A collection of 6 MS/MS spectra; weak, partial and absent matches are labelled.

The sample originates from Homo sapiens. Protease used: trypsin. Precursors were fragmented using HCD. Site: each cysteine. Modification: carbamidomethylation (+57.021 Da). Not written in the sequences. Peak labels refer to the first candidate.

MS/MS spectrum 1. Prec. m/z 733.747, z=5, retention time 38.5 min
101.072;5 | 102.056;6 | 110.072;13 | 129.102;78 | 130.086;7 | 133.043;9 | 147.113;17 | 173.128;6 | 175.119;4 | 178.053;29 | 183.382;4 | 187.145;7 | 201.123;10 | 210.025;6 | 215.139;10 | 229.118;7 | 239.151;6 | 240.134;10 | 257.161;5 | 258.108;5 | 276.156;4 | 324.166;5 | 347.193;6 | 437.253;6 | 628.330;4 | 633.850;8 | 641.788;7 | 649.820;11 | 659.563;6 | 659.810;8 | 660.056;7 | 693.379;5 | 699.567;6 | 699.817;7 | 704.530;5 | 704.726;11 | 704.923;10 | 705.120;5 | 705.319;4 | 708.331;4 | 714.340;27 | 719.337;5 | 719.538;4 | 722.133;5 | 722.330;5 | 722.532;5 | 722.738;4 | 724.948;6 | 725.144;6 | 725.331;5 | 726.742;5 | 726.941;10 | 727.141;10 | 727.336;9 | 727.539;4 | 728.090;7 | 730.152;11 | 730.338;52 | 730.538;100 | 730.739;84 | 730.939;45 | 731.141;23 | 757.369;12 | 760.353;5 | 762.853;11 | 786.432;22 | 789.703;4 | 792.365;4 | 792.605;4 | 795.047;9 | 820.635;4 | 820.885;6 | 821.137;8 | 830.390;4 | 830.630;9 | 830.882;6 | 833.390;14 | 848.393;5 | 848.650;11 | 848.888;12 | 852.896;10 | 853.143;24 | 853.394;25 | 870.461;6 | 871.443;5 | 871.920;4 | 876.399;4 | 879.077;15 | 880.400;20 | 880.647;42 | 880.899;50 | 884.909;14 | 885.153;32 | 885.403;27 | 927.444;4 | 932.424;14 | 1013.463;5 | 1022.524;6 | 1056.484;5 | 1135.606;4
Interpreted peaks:
| m/z | ion |
|---|---|
| 147.113 | y1+ +K |
| 276.156 | y2+ +E |
| 347.193 | y3+ +A |
| 649.820 | y10++ |
| 714.340 | y11++ +E |
| 795.047 | y19+++ |
| 833.390 | y20+++ +D |
| 879.077 | y21+++ +H |
| 932.424 | y22+++ +C |
| 257.161 | b2+ +KQ |
| 628.330 | b5+ +ELE |
| 757.369 | b6+ +E |
| 870.461 | b7+ +I |
| 641.788 | b10++ +CHD |
| 762.853 | b12++ +LE |
| 789.703 | b19+++ |
| 129.102 | y1-H2O+ |
| 130.086 | y1-NH3+ |
| 239.151 | b2-H2O+ |
| 240.134 | b2-NH3+ |
| 1013.463 | b8-NH3+ |
| 730.152 | precursor-H2O^5 |
| 730.338 | precursor-NH3^5 |
| 101.072 | imm(Q) |
| 102.056 | imm(E) |
| 110.072 | imm(H) |
| 133.043 | imm(C(cam)) |
| 730.538 | precursor-NH3^5 isotope |
| 730.739 | precursor-NH3^5 2nd isotope |
| 730.939 | precursor-NH3^5 3rd isotope |
Putative peptide: KQELEEICHDLEARVEEEEERCQHLQAEK (prob. 90%)

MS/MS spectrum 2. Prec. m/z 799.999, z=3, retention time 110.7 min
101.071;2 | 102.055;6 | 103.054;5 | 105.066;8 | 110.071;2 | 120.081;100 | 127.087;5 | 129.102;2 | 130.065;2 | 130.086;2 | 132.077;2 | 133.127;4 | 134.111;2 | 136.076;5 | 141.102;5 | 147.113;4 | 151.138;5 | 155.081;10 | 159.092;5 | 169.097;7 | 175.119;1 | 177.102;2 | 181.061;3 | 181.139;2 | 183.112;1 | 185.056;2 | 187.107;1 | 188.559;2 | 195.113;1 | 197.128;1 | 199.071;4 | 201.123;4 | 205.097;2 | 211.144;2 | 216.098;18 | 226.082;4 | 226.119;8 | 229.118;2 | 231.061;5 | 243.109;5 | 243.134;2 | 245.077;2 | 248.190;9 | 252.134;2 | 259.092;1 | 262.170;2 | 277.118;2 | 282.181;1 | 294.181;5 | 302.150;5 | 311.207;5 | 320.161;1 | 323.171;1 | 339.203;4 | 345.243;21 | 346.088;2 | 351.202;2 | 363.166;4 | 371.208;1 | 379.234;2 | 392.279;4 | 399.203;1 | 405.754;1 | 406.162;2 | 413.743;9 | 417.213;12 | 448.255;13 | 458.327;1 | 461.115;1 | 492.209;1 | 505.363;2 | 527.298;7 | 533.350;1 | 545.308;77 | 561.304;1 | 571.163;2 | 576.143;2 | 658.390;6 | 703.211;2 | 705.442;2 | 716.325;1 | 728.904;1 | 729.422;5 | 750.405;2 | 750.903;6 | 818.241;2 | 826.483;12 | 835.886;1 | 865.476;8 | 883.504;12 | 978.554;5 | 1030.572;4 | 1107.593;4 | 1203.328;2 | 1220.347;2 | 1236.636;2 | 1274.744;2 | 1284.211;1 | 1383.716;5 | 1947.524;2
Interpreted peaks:
| m/z | ion |
|---|---|
| 147.113 | y1+ +K |
| 294.181 | y2+ +F |
| 351.202 | y3+ +G |
| 448.255 | y4+ +P |
| 545.308 | y5+ +P |
| 658.390 | y6+ +L |
| 729.422 | y7+ +A |
| 826.483 | y8+ +P |
| 413.743 | y8++ |
| 883.504 | y9+ +G |
| 1030.572 | y10+ +F |
| 243.109 | b2+ +NQ |
| 703.211 | b6+ |
| 818.241 | b7+ +D |
| 1220.347 | b11+ |
| 129.102 | y1-H2O+ |
| 130.086 | y1-NH3+ |
| 226.082 | b2-NH3+ |
| 571.163 | b5-NH3+ |
| 1203.328 | b11-NH3+ |
| 127.087 | int GP-CO |
| 141.102 | int PA-CO |
| 155.081 | int GP |
| 169.097 | int PA |
| 177.102 | int GF-CO |
| 195.113 | int PP |
| 205.097 | int GF |
| 211.144 | int LP |
| 226.119 | int GPA |
| 231.061 | int DD |
| 252.134 | int PPG |
| 282.181 | int PAL |
| 302.150 | int FGP |
| 339.203 | int GPAL |
| 346.088 | int DDD |
| 379.234 | int PALP |
| 399.203 | int PPGF |
| 461.115 | int DDDD |
| 101.071 | imm(Q) |
| 120.081 | imm(F) |
Putative peptide: NQDDDDDDDDGFFGPALPPGFK selected as M+1 (prob. 90%)

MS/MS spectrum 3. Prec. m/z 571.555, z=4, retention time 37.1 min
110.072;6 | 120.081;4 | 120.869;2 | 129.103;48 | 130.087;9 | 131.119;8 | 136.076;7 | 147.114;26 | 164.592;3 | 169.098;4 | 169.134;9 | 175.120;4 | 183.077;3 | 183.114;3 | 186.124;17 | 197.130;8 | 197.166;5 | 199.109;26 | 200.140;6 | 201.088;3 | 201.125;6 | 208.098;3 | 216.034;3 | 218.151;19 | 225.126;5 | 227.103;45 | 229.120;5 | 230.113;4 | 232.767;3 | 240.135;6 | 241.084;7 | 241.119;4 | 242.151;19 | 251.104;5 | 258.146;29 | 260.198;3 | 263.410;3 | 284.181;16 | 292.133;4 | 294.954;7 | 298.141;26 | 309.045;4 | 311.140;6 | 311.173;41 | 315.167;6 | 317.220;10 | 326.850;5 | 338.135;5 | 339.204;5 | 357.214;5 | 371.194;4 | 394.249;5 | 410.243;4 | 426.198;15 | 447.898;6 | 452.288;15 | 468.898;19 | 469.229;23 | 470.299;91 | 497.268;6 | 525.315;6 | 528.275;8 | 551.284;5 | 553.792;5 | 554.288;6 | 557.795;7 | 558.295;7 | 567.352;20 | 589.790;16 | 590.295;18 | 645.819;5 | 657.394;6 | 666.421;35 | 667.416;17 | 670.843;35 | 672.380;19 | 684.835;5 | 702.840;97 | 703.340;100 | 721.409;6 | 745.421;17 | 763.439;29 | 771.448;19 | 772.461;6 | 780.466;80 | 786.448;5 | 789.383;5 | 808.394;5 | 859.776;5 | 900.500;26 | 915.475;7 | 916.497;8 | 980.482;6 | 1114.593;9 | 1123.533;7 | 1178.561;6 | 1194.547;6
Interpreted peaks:
| m/z | ion |
|---|---|
| 147.114 | y1+ +K |
| 218.151 | y2+ +A |
| 317.220 | y3+ +V |
| 589.790 | y10++ |
| 702.840 | y12++ +PE |
| 468.898 | y12+++ |
| 258.146 | b2+ +KE |
| 357.214 | b3+ +V |
| 470.299 | b4+ +I |
| 567.352 | b5+ +P |
| 284.181 | b5++ |
| 666.421 | b6+ +V |
| 780.466 | b7+ +N |
| 129.103 | y1-H2O+ |
| 130.087 | y1-NH3+ |
| 200.140 | y2-H2O+ |
| 201.125 | y2-NH3+ |
| 657.394 | y6-CH4SO+ |
| 557.795 | y10-CH4SO++ |
| 670.843 | y12-CH4SO++ |
| 240.135 | b2-H2O+ |
| 241.119 | b2-NH3+ |
| 339.204 | b3-H2O+ |
| 452.288 | b4-H2O+ |
| 763.439 | b7-NH3+ |
| 298.141 | int PEA |
| 311.173 | int PVN |
| 410.243 | int PVNV |
| 426.198 | int PEAQ |
| 469.229 | y12+++ isotope |
| 558.295 | y10-CH4SO++ isotope |
| 590.295 | y10++ isotope |
| 703.340 | y12++ isotope |
Putative peptide: KEVIPVNVPEAQEEM(ox)KEVAK (prob. 99%)

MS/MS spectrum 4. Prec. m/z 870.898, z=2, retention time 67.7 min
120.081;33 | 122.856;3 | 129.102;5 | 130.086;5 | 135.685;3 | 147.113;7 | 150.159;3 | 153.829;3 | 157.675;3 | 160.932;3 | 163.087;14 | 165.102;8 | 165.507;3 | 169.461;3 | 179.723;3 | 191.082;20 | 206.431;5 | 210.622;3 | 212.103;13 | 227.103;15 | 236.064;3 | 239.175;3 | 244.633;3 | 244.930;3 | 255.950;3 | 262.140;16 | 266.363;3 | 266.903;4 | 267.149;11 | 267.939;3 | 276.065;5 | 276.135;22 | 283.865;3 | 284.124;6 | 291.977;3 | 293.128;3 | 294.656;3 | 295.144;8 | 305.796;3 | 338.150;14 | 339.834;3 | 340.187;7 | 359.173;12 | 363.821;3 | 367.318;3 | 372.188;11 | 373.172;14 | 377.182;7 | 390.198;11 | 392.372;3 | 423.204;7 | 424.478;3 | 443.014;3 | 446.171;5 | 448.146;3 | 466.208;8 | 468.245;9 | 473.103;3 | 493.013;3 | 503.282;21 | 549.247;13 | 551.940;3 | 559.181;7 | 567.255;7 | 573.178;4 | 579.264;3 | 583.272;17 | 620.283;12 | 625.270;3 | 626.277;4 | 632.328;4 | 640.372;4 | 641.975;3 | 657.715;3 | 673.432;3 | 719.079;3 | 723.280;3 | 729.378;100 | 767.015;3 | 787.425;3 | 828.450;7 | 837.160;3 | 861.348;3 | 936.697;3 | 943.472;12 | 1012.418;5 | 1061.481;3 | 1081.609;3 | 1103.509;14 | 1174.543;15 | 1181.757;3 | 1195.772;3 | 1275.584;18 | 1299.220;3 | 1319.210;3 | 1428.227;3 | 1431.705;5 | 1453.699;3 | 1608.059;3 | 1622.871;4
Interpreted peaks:
| m/z | ion |
|---|---|
| 147.113 | y1+ +K |
| 262.140 | y2+ +D |
| 390.198 | y3+ +Q |
| 503.282 | y4+ +L |
| 632.328 | y5+ +E |
| 729.378 | y6+ +P |
| 828.450 | y7+ +V |
| 943.472 | y8+ +D |
| 1103.509 | y9+ +C |
| 1174.543 | y10+ +A |
| 1275.584 | y11+ +T |
| 191.082 | b1+ +(carb)-F |
| 338.150 | b2+ +F |
| 466.208 | b3+ +Q |
| 567.255 | b4+ +T |
| 1012.418 | b8+ |
| 129.102 | y1-H2O+ |
| 130.086 | y1-NH3+ |
| 372.188 | y3-H2O+ |
| 373.172 | y3-NH3+ |
| 579.264 | y10-NH3++ |
| 549.247 | b4-H2O+ |
| 620.283 | b5-H2O+ |
| 163.087 | a1+ |
| 227.103 | int PE |
| 276.065 | int CD |
| 276.135 | int FQ |
| 340.187 | int PEL |
| 359.173 | int FQT-H2O |
| 377.182 | int FQT |
| 446.171 | int ACDV |
| 468.245 | int PELQ |
| 583.272 | int PELQD |
| 120.081 | imm(F) |
Putative peptide: (carb)-FFQTACDVPELQDK (prob. 99%)

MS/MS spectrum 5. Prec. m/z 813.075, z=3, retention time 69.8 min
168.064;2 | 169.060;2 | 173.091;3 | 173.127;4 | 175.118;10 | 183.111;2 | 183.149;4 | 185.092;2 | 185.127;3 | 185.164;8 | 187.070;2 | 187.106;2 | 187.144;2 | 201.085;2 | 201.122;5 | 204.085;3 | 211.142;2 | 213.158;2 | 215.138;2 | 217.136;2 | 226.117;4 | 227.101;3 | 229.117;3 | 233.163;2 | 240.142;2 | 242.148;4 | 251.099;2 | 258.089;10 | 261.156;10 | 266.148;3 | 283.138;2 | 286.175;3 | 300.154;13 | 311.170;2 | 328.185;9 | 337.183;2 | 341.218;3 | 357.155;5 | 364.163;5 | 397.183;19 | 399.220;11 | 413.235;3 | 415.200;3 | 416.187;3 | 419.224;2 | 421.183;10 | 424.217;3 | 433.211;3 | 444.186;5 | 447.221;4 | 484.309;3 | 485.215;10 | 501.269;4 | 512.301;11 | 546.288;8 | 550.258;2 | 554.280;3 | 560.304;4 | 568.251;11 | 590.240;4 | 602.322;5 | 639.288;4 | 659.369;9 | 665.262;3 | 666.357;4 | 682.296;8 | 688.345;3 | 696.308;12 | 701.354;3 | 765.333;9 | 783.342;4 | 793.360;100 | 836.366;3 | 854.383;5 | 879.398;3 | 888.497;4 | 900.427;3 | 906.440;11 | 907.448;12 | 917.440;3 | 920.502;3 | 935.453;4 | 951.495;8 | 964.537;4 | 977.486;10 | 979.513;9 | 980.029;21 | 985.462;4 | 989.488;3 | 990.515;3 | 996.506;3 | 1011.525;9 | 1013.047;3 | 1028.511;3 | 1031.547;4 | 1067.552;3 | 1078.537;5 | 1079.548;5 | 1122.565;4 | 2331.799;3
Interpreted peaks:
| m/z | ion |
|---|---|
| 364.163 | y3+ +CGK |
| 421.183 | y4+ +G |
| 568.251 | y5+ +F |
| 639.288 | y6+ +A |
| 696.308 | y7+ +G |
| 793.360 | y8+ +P |
| 397.183 | y8++ |
| 906.440 | y9+ +I |
| 977.486 | y10+ +A |
| 1078.537 | y11+ +T |
| 213.158 | b2+ +VL |
| 328.185 | b3+ +D |
| 399.220 | b4+ +A |
| 512.301 | b5+ +L |
| 659.369 | b6+ +F |
| 187.106 | y2-NH3+ |
| 185.164 | a2+ |
| 484.309 | a5+ |
| 226.117 | int PGA |
| 286.175 | int TAI |
| 300.154 | int LDA |
| 357.155 | int PCV |
| 413.235 | int LDAL |
| 447.221 | int DALF |
| 485.215 | int PCVQ |
| 907.448 | y9+ isotope |
| 1079.548 | y11+ isotope |
Putative peptide: VLDALFPCVQGGTTAIPGAFGCGK selected as M+1 (prob. 90%)

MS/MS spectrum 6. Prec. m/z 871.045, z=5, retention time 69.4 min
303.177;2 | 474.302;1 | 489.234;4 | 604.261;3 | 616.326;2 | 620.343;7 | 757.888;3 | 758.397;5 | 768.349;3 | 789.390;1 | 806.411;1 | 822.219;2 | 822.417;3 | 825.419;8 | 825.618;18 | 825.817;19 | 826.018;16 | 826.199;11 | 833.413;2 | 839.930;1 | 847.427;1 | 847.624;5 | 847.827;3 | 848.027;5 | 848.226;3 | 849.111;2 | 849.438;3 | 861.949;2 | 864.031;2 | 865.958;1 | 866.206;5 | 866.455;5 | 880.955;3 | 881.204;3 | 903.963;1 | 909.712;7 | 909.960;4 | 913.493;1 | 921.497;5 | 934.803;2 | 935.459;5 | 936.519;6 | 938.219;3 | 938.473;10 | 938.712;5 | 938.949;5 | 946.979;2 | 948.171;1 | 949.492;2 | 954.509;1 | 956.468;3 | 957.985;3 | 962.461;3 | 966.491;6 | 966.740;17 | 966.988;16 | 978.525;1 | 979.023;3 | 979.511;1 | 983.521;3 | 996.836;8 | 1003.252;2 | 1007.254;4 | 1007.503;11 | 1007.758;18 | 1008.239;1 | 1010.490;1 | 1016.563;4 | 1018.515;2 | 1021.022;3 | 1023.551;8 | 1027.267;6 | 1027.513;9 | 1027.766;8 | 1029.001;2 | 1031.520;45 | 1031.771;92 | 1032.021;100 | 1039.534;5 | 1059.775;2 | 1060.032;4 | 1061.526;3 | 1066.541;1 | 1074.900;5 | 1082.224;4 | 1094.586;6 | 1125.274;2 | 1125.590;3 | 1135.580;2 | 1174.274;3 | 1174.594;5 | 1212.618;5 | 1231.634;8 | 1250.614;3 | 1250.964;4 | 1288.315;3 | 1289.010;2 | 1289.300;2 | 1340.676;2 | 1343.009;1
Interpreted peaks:
| m/z | ion |
|---|---|
| 303.177 | y3+ +GAR |
| 620.343 | y11++ |
| 849.111 | y21+++ |
| 934.803 | y23+++ +QE |
| 996.836 | y24+++ +W |
| 1039.534 | y25+++ +K |
| 1082.224 | y26+++ +K |
| 1250.614 | y30+++ |
| 1288.315 | y31+++ +L |
| 825.419 | y33^5 +PY |
| 1125.590 | y10-NH3+ |
| 825.618 | y33^5 isotope |
| 825.817 | y33^5 2nd isotope |
| 826.018 | y33^5 3rd isotope |
Putative peptide: VQPYLDDFQKKWQEEMELYRQKVEPLRAELQEGAR selected as M+1 (prob. 50%) or VQ(deam)PYLDDFQKKWQEEMELYRQKVEPLRAELQEGAR (prob. 30%)